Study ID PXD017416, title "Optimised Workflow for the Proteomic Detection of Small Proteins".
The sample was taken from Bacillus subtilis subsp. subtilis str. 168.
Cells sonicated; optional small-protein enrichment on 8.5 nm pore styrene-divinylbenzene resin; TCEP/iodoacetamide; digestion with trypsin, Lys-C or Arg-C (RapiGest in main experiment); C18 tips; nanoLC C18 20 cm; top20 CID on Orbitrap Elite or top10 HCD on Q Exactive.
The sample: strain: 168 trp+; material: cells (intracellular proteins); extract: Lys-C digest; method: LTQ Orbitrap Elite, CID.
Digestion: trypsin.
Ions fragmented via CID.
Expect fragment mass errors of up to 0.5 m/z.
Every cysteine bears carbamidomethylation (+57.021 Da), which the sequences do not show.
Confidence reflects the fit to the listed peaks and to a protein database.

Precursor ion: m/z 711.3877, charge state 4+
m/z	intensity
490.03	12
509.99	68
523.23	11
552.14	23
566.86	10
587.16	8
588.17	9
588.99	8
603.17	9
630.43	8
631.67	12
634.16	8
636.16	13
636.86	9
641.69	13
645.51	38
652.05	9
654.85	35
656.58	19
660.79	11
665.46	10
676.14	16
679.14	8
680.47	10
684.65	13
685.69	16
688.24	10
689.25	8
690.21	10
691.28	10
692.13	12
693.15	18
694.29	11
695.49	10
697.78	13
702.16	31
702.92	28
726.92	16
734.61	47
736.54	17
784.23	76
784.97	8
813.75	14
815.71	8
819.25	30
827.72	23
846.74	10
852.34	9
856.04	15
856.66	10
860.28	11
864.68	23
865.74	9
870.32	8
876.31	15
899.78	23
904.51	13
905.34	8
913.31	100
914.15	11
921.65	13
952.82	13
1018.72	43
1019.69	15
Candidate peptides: {"QRSGRIINVSSIVGVSGNPGQANYVAAK": "firm"}
Chemical formula: C121H204N40O39; Precursor mass error: +0.3 ppm; Explained intensity: 42%; Cleavages seen: 10 of 27; Source protein: 3-oxoacyl-[acyl-carrier-protein] reductase FabG (fabG, P51831); Taxon: Bacillus subtilis
Annotated peaks: 913.31 b18++, 784.23 b15++, 509.99 y10++, 734.61 b14++, 1018.72 y10, 827.72 b16++, 864.68 y8, 656.58 b12++, 736.54 y7, 1019.69 y10 M+1, 856.04 b17++, 921.65 y9, 665.46 y6, 865.74 y8 M+1